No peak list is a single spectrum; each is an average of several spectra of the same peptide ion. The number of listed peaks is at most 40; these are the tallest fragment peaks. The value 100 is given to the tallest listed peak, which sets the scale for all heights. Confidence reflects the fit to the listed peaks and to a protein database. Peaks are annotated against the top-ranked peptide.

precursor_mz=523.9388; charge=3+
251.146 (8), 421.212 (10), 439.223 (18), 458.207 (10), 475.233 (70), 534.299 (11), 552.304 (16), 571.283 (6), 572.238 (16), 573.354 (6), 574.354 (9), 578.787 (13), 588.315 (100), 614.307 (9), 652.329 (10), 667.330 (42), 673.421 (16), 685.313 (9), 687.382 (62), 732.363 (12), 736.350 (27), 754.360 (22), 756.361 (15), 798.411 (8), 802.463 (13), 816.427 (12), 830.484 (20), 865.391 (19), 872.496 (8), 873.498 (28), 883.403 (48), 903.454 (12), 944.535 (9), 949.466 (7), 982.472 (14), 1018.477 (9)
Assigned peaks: 475.233 is y3+ | 588.315 is y4+ | 687.382 is y5+ | 816.427 is y6+ | 903.454 is y7+ | 1018.477 is y8+ | 251.146 is b2+ | 439.223 is b4+ | 552.304 is b5+ | 667.330 is b6+ | 754.360 is b7+ | 883.403 is b8+ | 982.472 is b9+ | 458.207 is y3-NH3+ | 571.283 is y4-NH3+ | 798.411 is y6-H2O+ | 421.212 is b4-H2O+ | 534.299 is b5-H2O+ | 736.350 is b7-H2O+ | 865.391 is b8-H2O+
Match: HLSTIDSEVLWNR 99%
Formula: C69H108N20O22
Monoisotopic mass: 1568.7947 Da
Share of listed intensity explained: 72%
Bonds covered: 8 of 12

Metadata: The biological material was derived from Zea mays. Peptides were fragmented with CID.